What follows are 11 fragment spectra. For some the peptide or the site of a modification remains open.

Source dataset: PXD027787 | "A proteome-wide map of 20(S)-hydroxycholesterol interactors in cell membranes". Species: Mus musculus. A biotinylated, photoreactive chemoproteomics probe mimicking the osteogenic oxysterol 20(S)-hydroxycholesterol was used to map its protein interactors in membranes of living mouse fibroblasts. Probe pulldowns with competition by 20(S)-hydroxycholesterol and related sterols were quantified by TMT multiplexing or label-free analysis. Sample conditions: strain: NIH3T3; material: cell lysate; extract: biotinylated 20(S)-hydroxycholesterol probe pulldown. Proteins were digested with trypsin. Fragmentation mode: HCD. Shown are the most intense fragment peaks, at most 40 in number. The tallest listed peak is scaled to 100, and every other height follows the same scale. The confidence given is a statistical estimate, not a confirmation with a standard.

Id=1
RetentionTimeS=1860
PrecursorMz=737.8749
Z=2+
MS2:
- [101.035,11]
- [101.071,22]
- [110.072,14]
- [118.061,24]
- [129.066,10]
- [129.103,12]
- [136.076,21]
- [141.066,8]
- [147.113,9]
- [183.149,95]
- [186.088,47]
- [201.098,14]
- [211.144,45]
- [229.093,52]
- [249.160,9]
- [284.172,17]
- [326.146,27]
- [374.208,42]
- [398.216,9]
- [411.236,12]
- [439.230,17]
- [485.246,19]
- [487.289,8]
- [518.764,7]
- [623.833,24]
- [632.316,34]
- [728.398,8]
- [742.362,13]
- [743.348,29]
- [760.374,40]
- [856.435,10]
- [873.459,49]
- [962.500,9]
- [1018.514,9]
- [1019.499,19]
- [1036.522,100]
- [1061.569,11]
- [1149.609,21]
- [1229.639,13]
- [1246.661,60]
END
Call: [Carbamyl]-GQPIYIQFSNHK (probable, 90%)
Molecular formula: C67H99N19O19; Backbone bonds with an ion: 11 of 11; Order taken from the database: none
Assignments:
- 101.035: b1
- 101.071: imm(Q)
- 110.072: imm(H)
- 129.103: y1-18
- 136.076: imm(Y)
- 147.113: y1
- 183.149: int(PI-28)
- 201.098: a2
- 211.144: int(PI)
- 229.093: b2
- 284.172: y2
- 326.146: b3
- 374.208: int(PIY)
- 398.216: y3
- 411.236: a4
- 439.230: b4
- 485.246: y4
- 487.289: int(PIYI)
- 518.764: y8^2
- 623.833: y10^2
- 632.316: y5
- 742.362: y6-18
- 743.348: y6-17
- 760.374: y6
- 856.435: y7-17
- 873.459: y7
- 1018.514: y8-18
- 1019.499: y8-17
- 1036.522: y8
- 1149.609: y9
- 1229.639: y10-17
- 1246.661: y10

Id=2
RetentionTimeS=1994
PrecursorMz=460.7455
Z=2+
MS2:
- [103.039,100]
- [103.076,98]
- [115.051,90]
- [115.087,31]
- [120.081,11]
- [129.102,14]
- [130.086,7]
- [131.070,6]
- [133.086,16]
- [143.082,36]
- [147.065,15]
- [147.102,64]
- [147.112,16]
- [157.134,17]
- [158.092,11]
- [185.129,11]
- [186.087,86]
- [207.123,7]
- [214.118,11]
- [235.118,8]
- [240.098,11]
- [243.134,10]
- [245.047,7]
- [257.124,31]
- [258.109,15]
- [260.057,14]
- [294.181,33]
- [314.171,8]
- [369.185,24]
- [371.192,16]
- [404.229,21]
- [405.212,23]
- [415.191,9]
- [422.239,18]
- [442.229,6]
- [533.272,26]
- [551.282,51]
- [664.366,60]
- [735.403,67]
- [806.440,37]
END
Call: [Carbamyl]-AAALEQFK (probable, 90%)
Molecular formula: C41H65N11O13; Backbone bonds with an ion: 7 of 7; Order taken from the database: none
Assignments:
- 115.051: b1
- 115.087: int(AA-28)
- 120.081: imm(F)
- 129.102: y1-18
- 130.086: y1-17
- 143.082: int(AA)
- 147.112: y1
- 157.134: int(AL-28)
- 158.092: a2
- 185.129: int(AL)
- 186.087: b2
- 240.098: int(EQ-18)
- 243.134: int(LE)
- 257.124: b3
- 258.109: int(EQ)
- 294.181: y2
- 314.171: int(ALE)
- 371.192: int(LEQ)
- 404.229: y3-18
- 405.212: y3-17
- 422.239: y3
- 442.229: int(ALEQ)
- 533.272: y4-18
- 551.282: y4
- 664.366: y5
- 735.403: y6
- 806.440: y7

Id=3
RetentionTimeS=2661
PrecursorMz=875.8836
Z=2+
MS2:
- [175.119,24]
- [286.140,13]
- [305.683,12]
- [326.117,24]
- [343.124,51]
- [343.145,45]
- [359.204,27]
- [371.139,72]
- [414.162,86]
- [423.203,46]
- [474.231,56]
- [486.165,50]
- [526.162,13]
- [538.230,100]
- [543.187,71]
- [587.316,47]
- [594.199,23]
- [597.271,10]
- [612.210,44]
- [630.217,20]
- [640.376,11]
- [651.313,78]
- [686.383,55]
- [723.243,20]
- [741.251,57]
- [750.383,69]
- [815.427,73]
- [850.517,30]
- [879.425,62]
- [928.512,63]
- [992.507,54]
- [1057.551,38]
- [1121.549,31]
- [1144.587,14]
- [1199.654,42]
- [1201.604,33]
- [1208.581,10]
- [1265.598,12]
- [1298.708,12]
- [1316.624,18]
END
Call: C[Carbamidomethyl]N[Ammonia-loss]LDGSELEVIDTM[Oxidation]R (likely, 75%); or other (unlikely, 25%)
Assignments:
- 175.119: y1
- 286.140: int(LDG)
- 343.145: a3
- 359.204: y3-64
- 371.139: b3
- 423.203: y3
- 474.231: y4-64
- 486.165: b4
- 526.162: b5-17
- 538.230: y4
- 543.187: b5
- 587.316: y5-64
- 612.210: b6-18
- 630.217: b6
- 651.313: y5
- 686.383: y6-64
- 741.251: b7-18
- 750.383: y6
- 815.427: y7-64
- 879.425: y7
- 928.512: y8-64
- 992.507: y8
- 1057.551: y9-64
- 1121.549: y9
- 1144.587: y10-64
- 1201.604: y11-64
- 1208.581: y10
- 1265.598: y11
- 1316.624: y12-64

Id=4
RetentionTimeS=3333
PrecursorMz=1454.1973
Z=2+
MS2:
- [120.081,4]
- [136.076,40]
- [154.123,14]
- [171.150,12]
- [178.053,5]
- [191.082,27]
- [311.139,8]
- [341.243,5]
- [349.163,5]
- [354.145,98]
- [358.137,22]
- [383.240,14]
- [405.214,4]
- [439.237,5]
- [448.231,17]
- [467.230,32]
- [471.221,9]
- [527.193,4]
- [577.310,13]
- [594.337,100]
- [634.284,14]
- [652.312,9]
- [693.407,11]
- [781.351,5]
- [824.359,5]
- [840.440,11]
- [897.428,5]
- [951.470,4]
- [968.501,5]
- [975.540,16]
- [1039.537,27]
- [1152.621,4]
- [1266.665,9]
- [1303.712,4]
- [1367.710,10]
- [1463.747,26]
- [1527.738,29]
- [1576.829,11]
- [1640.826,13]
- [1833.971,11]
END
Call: [Carbamyl]-FYIQGGDWGSLIC[Carbamidomethyl]TNIAQM[Oxidation]VPNHVK (probable, 90%)
Molecular formula: C129H195N35O38S2; Backbone bonds with an ion: 16 of 24; Order taken from the database: Q4-G5, G6-D7, W8-L11, P21-N22, H23-K25
Assignments:
- 120.081: imm(F)
- 136.076: imm(Y)
- 191.082: b1
- 349.163: int(PNH)
- 354.145: b2
- 358.137: int(QGGD)
- 383.240: y3
- 405.214: int(YIQ)
- 439.237: a3
- 448.231: int(VPNH)
- 467.230: b3
- 577.310: y5-17
- 594.337: y5
- 652.312: b5
- 693.407: y6
- 824.359: b7
- 840.440: y7
- 951.470: y8-17
- 968.501: y8
- 975.540: y9-64
- 1039.537: y9
- 1152.621: y10
- 1266.665: y11
- 1303.712: y12-64
- 1367.710: y12
- 1463.747: y13-64
- 1527.738: y13
- 1576.829: y14-64
- 1640.826: y14
- 1833.971: y17-64

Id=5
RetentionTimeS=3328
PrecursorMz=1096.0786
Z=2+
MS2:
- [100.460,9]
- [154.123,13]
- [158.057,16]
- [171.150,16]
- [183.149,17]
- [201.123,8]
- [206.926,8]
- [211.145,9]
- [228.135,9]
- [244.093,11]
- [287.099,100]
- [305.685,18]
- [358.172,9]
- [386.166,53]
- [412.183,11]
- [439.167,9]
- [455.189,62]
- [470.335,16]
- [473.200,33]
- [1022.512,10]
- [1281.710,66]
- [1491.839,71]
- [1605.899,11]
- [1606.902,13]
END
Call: [Carbamyl]-NEVSLNPLPLATEEGNPLLK (possible, 40%); or other (possible, 60%)
Assignments:
- 158.057: b1
- 183.149: int(PL-28)
- 201.123: int(SL)
- 211.145: int(PL)
- 228.135: int(LN)
- 287.099: b2
- 358.172: a3
- 386.166: b3
- 455.189: b4-18
- 470.335: y4
- 473.200: b4
- 1281.710: y12
- 1491.839: y14
- 1605.899: y15
- 1606.902: y15+i

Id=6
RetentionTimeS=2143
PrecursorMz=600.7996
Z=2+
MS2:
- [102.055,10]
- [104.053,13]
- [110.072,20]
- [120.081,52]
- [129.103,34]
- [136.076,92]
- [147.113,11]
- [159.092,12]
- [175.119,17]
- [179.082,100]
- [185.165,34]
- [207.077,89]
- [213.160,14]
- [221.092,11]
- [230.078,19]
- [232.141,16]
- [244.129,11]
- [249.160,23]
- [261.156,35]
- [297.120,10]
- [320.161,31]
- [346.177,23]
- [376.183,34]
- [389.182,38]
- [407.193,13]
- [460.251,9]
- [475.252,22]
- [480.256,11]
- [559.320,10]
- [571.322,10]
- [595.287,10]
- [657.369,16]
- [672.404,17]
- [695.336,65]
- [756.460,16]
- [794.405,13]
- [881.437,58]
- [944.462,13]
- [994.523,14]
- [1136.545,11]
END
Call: [Carbamyl]-YISVGYVDNK (probable, 90%)
Molecular formula: C54H81N13O18; Backbone bonds with an ion: 8 of 9; Order taken from the database: G5-Y6
Assignments:
- 129.103: y1-18
- 136.076: imm(Y)
- 147.113: y1
- 179.082: a1
- 207.077: b1
- 221.092: int(GY)
- 230.078: int(DN)
- 244.129: y2-17
- 261.156: y2
- 320.161: b2
- 376.183: y3
- 389.182: b3-18
- 407.193: b3
- 475.252: y4
- 695.336: y6
- 794.405: y7
- 881.437: y8
- 994.523: y9

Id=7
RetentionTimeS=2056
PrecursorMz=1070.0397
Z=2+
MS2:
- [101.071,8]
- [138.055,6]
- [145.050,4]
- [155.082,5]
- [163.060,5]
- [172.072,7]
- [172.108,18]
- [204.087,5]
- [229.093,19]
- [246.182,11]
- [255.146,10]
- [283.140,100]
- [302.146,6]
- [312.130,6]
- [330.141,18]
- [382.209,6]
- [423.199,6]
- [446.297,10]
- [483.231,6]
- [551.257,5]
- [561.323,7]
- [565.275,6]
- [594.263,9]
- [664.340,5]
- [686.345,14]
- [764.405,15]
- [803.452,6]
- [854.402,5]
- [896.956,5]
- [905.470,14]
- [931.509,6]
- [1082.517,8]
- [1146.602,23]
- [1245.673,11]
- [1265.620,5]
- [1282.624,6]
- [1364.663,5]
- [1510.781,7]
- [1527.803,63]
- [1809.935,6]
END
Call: [Carbamyl]-GAGTPGQPGQVSQQELDTVVK (probable, 85%); or other (unlikely, 15%)
Molecular formula: C89H147N27O34; Backbone bonds with an ion: 11 of 20; Order taken from the database: G1-A2, P5-Q7, P8-Q10, S12-Q13, E15-L16, T18-V19, V20-K21
Assignments:
- 101.071: imm(Q)
- 155.082: int(PG)
- 172.072: b2
- 229.093: b3
- 246.182: y2
- 283.140: int(PGQ)
- 302.146: a4
- 312.130: b4-18
- 330.141: b4
- 382.209: int(PGQV)
- 446.297: y4
- 561.323: y5
- 565.275: int(PGQPGQ)
- 594.263: b7-18
- 764.405: y14^2
- 803.452: y7
- 896.956: y17-17^2
- 905.470: y17^2
- 931.509: y8
- 1146.602: y10
- 1245.673: y11
- 1510.781: y14-17
- 1527.803: y14
- 1809.935: y17

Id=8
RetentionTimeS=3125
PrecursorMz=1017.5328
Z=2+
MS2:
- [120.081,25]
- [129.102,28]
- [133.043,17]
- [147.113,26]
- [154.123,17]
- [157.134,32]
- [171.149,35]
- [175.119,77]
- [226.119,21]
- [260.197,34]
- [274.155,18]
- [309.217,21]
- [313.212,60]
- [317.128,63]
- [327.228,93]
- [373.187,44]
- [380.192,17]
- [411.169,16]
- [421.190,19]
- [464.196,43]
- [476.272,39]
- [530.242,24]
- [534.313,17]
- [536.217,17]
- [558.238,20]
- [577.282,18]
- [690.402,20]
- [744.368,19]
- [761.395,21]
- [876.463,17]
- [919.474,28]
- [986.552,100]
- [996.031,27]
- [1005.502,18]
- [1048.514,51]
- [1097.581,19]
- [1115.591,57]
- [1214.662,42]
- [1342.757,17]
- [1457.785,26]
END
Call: [Carbamyl]-LC[Carbamidomethyl]FLDKVEPQATISEIK (probable, 90%)
Molecular formula: C90H148N22O29S; Backbone bonds with an ion: 11 of 16; Order taken from the database: L1-C2, P9-A11, T12-I13, S14-E15
Assignments:
- 120.081: imm(F)
- 129.102: a1
- 133.043: imm(C(cam))
- 147.113: y1
- 226.119: int(PQ)
- 260.197: y2
- 317.128: b2
- 421.190: int(C[Carbamidomethyl]FL)
- 464.196: b3
- 476.272: y4
- 536.217: int(C[Carbamidomethyl]FLD)
- 577.282: b4
- 690.402: y6
- 919.474: b7
- 986.552: y9
- 1048.514: b8
- 1097.581: y10-18
- 1115.591: y10
- 1214.662: y11
- 1342.757: y12
- 1457.785: y13

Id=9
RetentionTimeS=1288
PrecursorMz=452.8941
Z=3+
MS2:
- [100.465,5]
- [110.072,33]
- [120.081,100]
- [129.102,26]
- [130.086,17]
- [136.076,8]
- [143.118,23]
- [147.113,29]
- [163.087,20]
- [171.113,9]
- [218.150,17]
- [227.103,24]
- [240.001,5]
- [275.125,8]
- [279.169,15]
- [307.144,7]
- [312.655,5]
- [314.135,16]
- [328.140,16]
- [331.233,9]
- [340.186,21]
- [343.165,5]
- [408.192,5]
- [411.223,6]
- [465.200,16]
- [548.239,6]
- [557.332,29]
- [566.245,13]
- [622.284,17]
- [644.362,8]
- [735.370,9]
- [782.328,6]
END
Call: [Carbamyl]-FHHTFSPEIAK (probable, 90%)
Molecular formula: C63H89N17O17; Backbone bonds with an ion: 8 of 10; Order taken from the database: F1-H2, P7-E8
Assignments:
- 110.072: imm(H)
- 120.081: imm(F)
- 129.102: y1-18
- 130.086: y1-17
- 147.113: y1
- 163.087: a1
- 218.150: y2
- 227.103: int(PE)
- 275.125: int(HH)
- 279.169: y5^2
- 314.135: int(SPE)
- 328.140: b2
- 331.233: y3
- 340.186: int(PEI)
- 411.223: int(PEIA)
- 465.200: b3
- 548.239: b4-18
- 557.332: y5
- 566.245: b4
- 644.362: y6

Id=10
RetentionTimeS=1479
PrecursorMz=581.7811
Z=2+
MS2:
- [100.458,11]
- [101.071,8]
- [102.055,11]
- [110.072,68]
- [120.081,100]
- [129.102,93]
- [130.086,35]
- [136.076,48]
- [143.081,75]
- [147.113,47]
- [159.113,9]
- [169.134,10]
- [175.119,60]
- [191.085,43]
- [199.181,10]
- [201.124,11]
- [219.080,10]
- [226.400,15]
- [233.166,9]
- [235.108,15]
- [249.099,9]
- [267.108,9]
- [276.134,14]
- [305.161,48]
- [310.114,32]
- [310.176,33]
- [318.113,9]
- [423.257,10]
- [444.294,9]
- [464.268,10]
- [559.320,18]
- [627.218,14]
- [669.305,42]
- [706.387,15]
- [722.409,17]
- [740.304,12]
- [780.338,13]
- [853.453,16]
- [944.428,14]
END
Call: [Carbamyl]-EHMGEILYK (possible, 60%); or other (possible, 40%)
Assignments:
- 102.055: imm(E)
- 110.072: imm(H)
- 129.102: y1-18
- 130.086: y1-17
- 136.076: imm(Y)
- 147.113: y1
- 310.114: b2
- 310.176: y2
- 318.113: int(MGE)
- 423.257: y3
- 627.218: b5
- 722.409: y6
- 740.304: b6
- 853.453: y7

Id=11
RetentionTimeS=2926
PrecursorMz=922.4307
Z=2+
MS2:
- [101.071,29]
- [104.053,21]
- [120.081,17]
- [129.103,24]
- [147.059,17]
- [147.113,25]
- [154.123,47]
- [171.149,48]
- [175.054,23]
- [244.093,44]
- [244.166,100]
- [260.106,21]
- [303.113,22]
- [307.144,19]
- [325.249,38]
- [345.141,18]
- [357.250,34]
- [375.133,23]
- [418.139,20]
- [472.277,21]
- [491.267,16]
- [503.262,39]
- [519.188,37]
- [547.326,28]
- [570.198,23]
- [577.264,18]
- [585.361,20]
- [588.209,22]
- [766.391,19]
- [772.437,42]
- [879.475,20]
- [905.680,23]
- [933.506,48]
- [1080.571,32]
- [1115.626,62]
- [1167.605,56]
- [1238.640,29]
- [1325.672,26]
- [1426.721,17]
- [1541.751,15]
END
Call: [Carbamyl]-MQDTSASFGYQLDLPK (probable, 85%); or other (unlikely, 15%)
Molecular formula: C80H122N20O28S; Backbone bonds with an ion: 13 of 15; Order taken from the database: G9-Q11
Assignments:
- 101.071: imm(Q)
- 104.053: imm(M)
- 120.081: imm(F)
- 129.103: y1-18
- 147.059: a1
- 147.113: y1
- 175.054: b1
- 244.093: int(QD)
- 244.166: y2
- 303.113: b2
- 345.141: int(QDT)
- 357.250: y3
- 418.139: b3
- 472.277: y4
- 519.188: b4
- 585.361: y5
- 588.209: b5-18
- 933.506: y8
- 1080.571: y9
- 1167.605: y10
- 1238.640: y11
- 1325.672: y12
- 1426.721: y13
- 1541.751: y14